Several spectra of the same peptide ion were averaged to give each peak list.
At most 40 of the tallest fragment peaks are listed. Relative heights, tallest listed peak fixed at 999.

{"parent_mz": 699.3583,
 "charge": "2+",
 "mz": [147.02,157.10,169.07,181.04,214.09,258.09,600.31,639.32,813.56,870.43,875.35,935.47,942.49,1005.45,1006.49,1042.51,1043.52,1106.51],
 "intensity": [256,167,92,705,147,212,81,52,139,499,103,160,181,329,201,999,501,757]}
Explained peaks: 157.10 [y1-H2O], 600.31 [y5-NH3], 1005.45 [y9], 1006.49 [y9 M+1], 1106.51 [y10]
Candidate: YQTAGM(+15.99)LETVLR, toss-up, 60%

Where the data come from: Sample organism: Zea mays. Spectra were acquired by HCD fragmentation. Expect fragment mass errors of up to 0.5 m/z.